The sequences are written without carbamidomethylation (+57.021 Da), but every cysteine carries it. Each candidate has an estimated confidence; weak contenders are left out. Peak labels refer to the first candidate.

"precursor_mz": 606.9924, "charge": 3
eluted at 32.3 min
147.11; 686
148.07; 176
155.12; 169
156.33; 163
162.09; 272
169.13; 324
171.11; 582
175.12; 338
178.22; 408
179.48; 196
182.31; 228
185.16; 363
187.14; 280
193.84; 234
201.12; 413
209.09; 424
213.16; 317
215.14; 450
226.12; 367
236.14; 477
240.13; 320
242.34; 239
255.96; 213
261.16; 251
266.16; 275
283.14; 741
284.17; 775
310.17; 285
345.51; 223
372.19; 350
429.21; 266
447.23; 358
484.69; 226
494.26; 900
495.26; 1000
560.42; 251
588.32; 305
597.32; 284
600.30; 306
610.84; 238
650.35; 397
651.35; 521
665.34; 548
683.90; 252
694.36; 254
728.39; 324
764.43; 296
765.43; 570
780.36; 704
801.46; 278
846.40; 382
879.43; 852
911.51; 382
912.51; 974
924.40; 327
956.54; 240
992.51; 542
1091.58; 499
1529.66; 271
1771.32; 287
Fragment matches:
mz,ion
147.11,y1
284.17,y2
665.34,y5
780.36,y6
879.43,y7
992.51,y8
1091.58,y9
372.19,b3
600.30,b5
728.39,b6
266.16,y2-H2O
226.12,b2-NH3
Candidate sequences:
1) NKEDIKVLVDAFYHK [99%]
Error: -6.7 ppm
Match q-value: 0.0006
Source protein: Hemoglobin (Fjoh_4054, A5FCK0)
Protein positions: 7-21
Organism: Flavobacterium johnsoniae
Stretches of unproven order: N1-E3, D4-I5, A11-Y13

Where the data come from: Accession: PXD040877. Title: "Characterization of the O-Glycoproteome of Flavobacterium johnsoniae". Species of origin: Flavobacterium johnsoniae UW101. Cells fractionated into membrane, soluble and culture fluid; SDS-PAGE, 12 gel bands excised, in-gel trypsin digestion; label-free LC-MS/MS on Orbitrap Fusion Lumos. Conditions of this sample: strain: UW101; material: soluble fraction; extract: SDS-PAGE gel bands, trypsin digest. The protease used was trypsin. For these measurements the instrument was Orbitrap Fusion Lumos.